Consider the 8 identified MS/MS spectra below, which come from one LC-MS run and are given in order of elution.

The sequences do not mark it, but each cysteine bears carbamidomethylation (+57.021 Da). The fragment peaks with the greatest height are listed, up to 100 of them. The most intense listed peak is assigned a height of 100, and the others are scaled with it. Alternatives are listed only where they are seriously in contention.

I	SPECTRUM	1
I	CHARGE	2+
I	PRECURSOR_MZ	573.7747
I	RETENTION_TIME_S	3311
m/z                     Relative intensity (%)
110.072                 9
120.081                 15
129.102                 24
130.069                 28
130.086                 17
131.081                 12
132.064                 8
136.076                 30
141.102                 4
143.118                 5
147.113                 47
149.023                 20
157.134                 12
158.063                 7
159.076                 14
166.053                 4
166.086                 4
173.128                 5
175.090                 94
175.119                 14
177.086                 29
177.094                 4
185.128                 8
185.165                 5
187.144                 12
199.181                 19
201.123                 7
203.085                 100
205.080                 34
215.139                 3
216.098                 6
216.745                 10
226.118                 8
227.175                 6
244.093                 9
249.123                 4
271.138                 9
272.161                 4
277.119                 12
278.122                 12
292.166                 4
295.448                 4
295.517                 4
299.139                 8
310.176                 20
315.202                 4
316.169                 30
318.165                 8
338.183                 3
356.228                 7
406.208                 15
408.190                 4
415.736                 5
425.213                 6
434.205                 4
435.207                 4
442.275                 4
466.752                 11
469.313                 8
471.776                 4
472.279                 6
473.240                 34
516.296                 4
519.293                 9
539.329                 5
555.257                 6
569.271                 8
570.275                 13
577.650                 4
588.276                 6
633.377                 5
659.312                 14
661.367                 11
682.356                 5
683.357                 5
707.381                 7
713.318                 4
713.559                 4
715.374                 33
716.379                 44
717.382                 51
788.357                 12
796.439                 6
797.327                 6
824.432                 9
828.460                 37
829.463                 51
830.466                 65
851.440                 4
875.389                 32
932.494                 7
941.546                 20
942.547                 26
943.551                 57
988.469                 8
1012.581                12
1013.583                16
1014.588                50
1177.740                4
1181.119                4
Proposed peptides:
1. SALSEAYSYR, 0.90
Modifications: none | Formula: C50H75N13O18 | Error: -0.4 ppm | Intensity explained: 10% | Protein's organism: Phaffia rhodozyma | Order not fixed by the main ion series: S1-A2
Annotated peaks: 131.081 -> a(2) | 136.076 -> Imm-Y | 159.076 -> b(2) | 175.119 -> y(1) | 272.161 -> b(3) | 338.183 -> y(2) | 408.190 -> y(3)-NH3 | 425.213 -> y(3) | 588.276 -> y(4) | 659.312 -> y(5) | 788.357 -> y(6) | 875.389 -> y(7) | 988.469 -> y(8)

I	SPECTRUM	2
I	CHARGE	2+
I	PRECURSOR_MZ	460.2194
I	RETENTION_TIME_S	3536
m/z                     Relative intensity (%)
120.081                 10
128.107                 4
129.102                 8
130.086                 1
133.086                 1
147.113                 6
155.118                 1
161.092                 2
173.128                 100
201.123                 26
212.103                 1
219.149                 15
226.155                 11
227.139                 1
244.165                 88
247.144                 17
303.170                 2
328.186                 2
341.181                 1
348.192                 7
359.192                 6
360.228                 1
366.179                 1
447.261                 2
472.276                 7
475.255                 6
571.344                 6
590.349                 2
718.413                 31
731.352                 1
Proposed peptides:
1. TSPDWWK, 0.90
Modifications: none | Formula: C44H58N10O12 | Error: +0.7 ppm | Intensity explained: 5% | Protein's organism: Phaffia rhodozyma | Order not fixed by the main ion series: T1-S2, P3-W6
Annotated peaks: 129.102 -> y(1)-H2O | 130.086 -> y(1)-NH3 | 147.113 -> y(1) | 161.092 -> a(2) | 366.179 -> y(5)^2+ | 731.352 -> y(5)
Looks chimeric with: TVFVIDPK, 2+, precursor 459.77. Ions: 201.123 -> b(2) | 244.165 -> y(2) | 348.192 -> b(3) | 359.192 -> y(3) | 447.261 -> b(4) | 472.276 -> y(4) | 571.344 -> y(5) | 718.413 -> y(6)

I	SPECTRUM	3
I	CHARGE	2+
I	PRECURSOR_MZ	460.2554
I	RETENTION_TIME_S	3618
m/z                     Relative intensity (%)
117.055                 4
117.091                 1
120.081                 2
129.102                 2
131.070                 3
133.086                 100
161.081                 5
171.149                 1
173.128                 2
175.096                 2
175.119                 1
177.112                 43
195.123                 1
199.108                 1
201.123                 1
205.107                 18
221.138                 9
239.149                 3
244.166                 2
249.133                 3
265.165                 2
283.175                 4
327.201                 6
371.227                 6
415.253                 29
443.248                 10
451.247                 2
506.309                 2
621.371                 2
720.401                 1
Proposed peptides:
1. QADVFALR, 0.90
Modifications: none | Formula: C41H66N12O12 | Error: +4.3 ppm | Intensity explained: 3% | Protein's organism: Phaffia rhodozyma | Order not fixed by the main ion series: Q1-A2, D3-V4, F5-L7
Annotated peaks: 120.081 -> Imm-F | 175.119 -> y(1) | 451.247 -> precursor-H2O^2+ | 506.309 -> y(4) | 720.401 -> y(6)

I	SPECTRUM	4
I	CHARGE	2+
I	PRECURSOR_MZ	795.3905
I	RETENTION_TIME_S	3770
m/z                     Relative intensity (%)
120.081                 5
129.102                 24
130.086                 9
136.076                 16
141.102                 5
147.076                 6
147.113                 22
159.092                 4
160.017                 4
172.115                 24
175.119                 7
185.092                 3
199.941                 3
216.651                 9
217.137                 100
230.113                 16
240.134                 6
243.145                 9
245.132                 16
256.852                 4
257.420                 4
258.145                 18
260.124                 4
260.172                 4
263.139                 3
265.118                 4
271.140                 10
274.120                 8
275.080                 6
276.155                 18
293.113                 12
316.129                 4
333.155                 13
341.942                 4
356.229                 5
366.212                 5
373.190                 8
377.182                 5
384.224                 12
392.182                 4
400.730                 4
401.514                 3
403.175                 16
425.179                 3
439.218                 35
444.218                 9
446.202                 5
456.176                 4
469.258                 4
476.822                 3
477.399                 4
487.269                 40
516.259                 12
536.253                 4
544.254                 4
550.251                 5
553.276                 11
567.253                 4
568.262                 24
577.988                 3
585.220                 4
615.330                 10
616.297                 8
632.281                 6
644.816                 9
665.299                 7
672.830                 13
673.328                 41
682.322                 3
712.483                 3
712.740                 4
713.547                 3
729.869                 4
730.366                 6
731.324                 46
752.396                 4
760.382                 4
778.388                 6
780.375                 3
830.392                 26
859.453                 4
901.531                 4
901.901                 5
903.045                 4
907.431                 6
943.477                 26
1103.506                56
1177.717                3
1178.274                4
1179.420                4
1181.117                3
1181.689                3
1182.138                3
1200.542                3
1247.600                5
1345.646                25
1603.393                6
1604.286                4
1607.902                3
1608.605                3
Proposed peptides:
1. MIK[+114.0429]CLVYEYEK, 0.99
Modifications: a diglycine remnant of ubiquitin on K3 | Formula: C71H112N16O21S2 | Error: +2.2 ppm | Intensity explained: 65% | Protein's organism: Phaffia rhodozyma | Order not fixed by the main ion series: none
Annotated peaks: 129.102 -> y(1)-H2O | 130.086 -> y(1)-NH3 | 136.076 -> Imm-Y | 147.113 -> y(1) | 217.137 -> a(2) | 245.132 -> b(2) | 258.145 -> y(2)-H2O | 263.139 -> int VY | 265.118 -> int YE-CO | 274.120 -> int CL | 276.155 -> y(2) | 293.113 -> int YE | 356.229 -> int IK[+114.0429] | 373.190 -> int CLV | 392.182 -> int VYE | 403.175 -> int K[+114.0429]C | 439.218 -> y(3) | 456.176 -> int YEY | 469.258 -> b(3)-H2O | 487.269 -> b(3) | 516.259 -> int IK[+114.0429]C | 536.253 -> int CLVY | 550.251 -> y(4)-H2O | 568.262 -> y(4) | 585.220 -> int YEYE | 615.330 -> int K[+114.0429]CLV | 673.328 -> y(9)^2+ | 729.869 -> y(10)^2+ | 730.366 -> y(10)^2+ 13C | 731.324 -> y(5) | 760.382 -> b(5) | 830.392 -> y(6) | 859.453 -> b(6) | 943.477 -> y(7) | 1103.506 -> y(8) | 1345.646 -> y(9)

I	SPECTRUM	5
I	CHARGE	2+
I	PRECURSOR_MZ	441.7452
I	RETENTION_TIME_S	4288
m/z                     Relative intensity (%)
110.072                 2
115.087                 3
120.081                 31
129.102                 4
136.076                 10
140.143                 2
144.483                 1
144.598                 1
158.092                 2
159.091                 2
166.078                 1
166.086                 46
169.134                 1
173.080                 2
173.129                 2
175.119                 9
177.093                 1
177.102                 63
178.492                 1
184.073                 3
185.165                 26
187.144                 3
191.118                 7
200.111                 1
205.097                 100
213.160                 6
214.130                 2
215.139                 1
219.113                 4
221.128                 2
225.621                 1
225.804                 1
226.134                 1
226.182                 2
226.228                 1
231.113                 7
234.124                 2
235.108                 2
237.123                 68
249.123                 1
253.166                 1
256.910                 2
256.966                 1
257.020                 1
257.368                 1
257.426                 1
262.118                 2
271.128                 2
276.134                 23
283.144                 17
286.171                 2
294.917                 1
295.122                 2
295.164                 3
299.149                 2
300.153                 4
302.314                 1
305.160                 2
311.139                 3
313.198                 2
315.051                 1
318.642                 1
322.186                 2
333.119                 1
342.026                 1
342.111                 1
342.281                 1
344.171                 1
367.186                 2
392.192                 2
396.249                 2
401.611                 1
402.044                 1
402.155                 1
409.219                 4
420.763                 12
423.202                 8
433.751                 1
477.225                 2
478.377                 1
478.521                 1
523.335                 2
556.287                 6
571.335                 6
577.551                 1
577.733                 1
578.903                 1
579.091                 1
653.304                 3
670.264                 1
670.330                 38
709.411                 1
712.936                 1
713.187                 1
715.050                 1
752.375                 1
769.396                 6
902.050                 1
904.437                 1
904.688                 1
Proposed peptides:
1. LVNFSFR, 0.99
Modifications: none | Formula: C42H63N11O10 | Error: -0.1 ppm | Intensity explained: 22% | Protein's organism: Phaffia rhodozyma | Order not fixed by the main ion series: none
Annotated peaks: 120.081 -> Imm-F | 158.092 -> y(1)-NH3 | 175.119 -> y(1) | 185.165 -> a(2) | 213.160 -> b(2) | 305.160 -> y(2)-NH3 | 322.186 -> y(2) | 392.192 -> y(3)-NH3 | 409.219 -> y(3) | 556.287 -> y(4) | 653.304 -> y(5)-NH3 | 670.330 -> y(5) | 752.375 -> y(6)-NH3 | 769.396 -> y(6)

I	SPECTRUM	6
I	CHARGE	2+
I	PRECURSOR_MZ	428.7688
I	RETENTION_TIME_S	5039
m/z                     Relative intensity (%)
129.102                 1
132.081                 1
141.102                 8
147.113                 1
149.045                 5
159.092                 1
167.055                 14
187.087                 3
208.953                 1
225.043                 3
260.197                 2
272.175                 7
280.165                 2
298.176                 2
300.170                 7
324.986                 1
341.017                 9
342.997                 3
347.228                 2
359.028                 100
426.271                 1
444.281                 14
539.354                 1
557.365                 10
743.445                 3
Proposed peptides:
1. LWIPSLK, 0.99
Modifications: none | Formula: C43H69N9O9 | Error: +1.4 ppm | Intensity explained: 27% | Protein's organism: Phaffia rhodozyma | Order not fixed by the main ion series: none
Annotated peaks: 129.102 -> y(1)-H2O | 147.113 -> y(1) | 159.092 -> Imm-W | 260.197 -> y(2) | 272.175 -> a(2) | 280.165 -> int IPS-H2O | 298.176 -> int IPS | 300.170 -> b(2) | 347.228 -> y(3) | 426.271 -> y(4)-H2O | 444.281 -> y(4) | 539.354 -> y(5)-H2O | 557.365 -> y(5) | 743.445 -> y(6)

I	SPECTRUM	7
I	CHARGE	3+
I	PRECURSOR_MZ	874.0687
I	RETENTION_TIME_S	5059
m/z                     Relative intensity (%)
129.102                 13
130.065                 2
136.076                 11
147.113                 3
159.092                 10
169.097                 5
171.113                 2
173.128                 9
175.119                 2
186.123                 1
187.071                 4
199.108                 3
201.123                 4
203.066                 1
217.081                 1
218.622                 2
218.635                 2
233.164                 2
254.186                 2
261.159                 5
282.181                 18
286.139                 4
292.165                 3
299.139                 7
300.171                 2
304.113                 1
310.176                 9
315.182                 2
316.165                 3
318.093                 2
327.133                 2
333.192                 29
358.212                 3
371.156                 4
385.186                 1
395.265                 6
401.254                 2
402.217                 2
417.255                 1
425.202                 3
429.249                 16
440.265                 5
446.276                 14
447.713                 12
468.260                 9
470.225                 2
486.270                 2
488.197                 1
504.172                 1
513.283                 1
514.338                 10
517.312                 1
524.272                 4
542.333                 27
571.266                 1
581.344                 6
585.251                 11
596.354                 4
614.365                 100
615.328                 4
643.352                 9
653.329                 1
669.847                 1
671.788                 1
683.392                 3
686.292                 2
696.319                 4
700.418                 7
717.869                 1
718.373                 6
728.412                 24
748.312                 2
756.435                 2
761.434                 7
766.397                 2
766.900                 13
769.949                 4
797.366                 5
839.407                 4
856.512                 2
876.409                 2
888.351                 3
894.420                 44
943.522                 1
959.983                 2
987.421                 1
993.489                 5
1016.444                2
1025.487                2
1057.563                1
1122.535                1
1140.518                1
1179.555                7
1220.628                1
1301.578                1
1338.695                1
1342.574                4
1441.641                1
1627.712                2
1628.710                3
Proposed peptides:
1. YYKPTWWDSDVGEVPTGDVDYK, 0.99
Modifications: none | Formula: C122H166N26O39 | Error: +1.4 ppm | Intensity explained: 32% | Protein's organism: Phaffia rhodozyma | Order not fixed by the main ion series: K3-T5, S9-D10, G17-D18
Annotated peaks: 129.102 -> y(1)-H2O | 136.076 -> Imm-Y | 147.113 -> y(1) | 159.092 -> Imm-W | 286.139 -> int VGE | 292.165 -> y(2)-H2O | 299.139 -> a(2) | 310.176 -> y(2) | 318.093 -> int DSD | 327.133 -> b(2) | 371.156 -> int PTGD | 385.186 -> int PTW | 425.202 -> y(3) | 447.713 -> y(8)^2+ | 470.225 -> int PTGDV | 504.172 -> int WDSD | 513.283 -> int KPTW | 524.272 -> y(4) | 571.266 -> int PTWW | 585.251 -> int PTGDVD | 653.329 -> b(5) | 671.788 -> b(10)^2+ | 686.292 -> int PTWWD | 696.319 -> y(6) | 797.366 -> y(7) | 839.407 -> b(6) | 876.409 -> y(8)-H2O | 894.420 -> y(8) | 993.489 -> y(9) | 1025.487 -> b(7) | 1122.535 -> y(10) | 1140.518 -> b(8) | 1179.555 -> y(11) | 1342.574 -> b(10) | 1441.641 -> b(11) | 1627.712 -> b(13) | 1628.710 -> b(13) 13C

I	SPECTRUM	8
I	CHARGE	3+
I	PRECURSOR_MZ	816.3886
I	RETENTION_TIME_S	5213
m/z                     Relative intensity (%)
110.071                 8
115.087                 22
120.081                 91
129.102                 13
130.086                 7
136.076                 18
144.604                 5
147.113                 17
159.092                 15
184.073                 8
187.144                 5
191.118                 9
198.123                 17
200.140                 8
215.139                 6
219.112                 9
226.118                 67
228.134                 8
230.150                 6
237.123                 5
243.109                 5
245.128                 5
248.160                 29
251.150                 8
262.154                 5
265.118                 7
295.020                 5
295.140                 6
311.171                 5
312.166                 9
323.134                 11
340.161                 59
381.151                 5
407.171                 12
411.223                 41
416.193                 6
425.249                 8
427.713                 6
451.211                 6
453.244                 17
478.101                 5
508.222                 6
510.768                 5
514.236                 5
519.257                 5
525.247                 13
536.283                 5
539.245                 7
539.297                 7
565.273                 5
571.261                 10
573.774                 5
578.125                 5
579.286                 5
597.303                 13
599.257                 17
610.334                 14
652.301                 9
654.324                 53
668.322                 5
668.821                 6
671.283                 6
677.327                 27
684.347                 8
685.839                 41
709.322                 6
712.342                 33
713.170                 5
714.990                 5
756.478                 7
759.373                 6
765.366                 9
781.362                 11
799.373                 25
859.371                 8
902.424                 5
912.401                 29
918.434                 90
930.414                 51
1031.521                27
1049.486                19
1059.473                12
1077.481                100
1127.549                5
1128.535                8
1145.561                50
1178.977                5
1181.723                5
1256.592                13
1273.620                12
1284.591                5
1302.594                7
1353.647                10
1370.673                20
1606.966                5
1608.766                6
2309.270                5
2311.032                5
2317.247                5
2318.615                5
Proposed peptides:
1. FADQHLSMFPQNLTYGWYTK, 0.99
Modifications: none | Formula: C115H159N27O31S | Error: +1.0 ppm | Intensity explained: 82% | Protein's organism: Phaffia rhodozyma | Order not fixed by the main ion series: F1-A2, D3-H5, T14-Y15
Annotated peaks: 110.071 -> Imm-H | 120.081 -> Imm-F | 129.102 -> y(1)-H2O | 130.086 -> y(1)-NH3 | 136.076 -> Imm-Y | 147.113 -> y(1) | 159.092 -> Imm-W | 187.144 -> int LT-CO | 191.118 -> a(2) | 198.123 -> int PQ-CO | 200.140 -> int NL-CO | 215.139 -> int LT | 219.112 -> b(2) | 226.118 -> int PQ | 228.134 -> int NL | 230.150 -> y(2)-H2O | 237.123 -> int TY-CO | 243.109 -> int QN | 245.128 -> int FP | 248.160 -> y(2) | 251.150 -> int HL | 265.118 -> int TY | 340.161 -> int PQN | 381.151 -> int DQH | 407.171 -> int YGW | 411.223 -> y(3) | 451.211 -> y(7)-NH3^2+ | 453.244 -> int PQNL | 508.222 -> int TYGW | 539.245 -> b(9)^2+ | 571.261 -> a(5) | 579.286 -> y(4)-H2O | 597.303 -> y(4) | 599.257 -> b(5) | 654.324 -> y(5) | 677.327 -> y(11)-NH3^2+ | 684.347 -> a(6) | 685.839 -> y(11)^2+ | 712.342 -> b(6) | 759.373 -> y(12)^2+ | 765.366 -> b(13)^2+ | 781.362 -> b(7)-H2O | 799.373 -> b(7) | 902.424 -> a(8) | 912.401 -> b(8)-H2O | 918.434 -> y(7) | 930.414 -> b(8) | 1031.521 -> y(8) | 1049.486 -> a(9) | 1059.473 -> b(9)-H2O | 1077.481 -> b(9) | 1127.549 -> y(9)-H2O | 1128.535 -> y(9)-NH3 | 1145.561 -> y(9) | 1256.592 -> y(10)-NH3 | 1273.620 -> y(10) | 1284.591 -> b(11)-H2O | 1302.594 -> b(11) | 1353.647 -> y(11)-NH3 | 1370.673 -> y(11)

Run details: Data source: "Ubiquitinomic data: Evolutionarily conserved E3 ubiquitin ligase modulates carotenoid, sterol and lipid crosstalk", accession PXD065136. Sample from Phaffia rhodozyma. Recorded for this sample: strain: CBS 6938; material: cells; time: 12 h culture; extract: K-ε-GG ubiquitin remnant peptide enrichment. Cleaved with trypsin. Peptides were fragmented with HCD and the spectra were recorded on Q Exactive HF-X.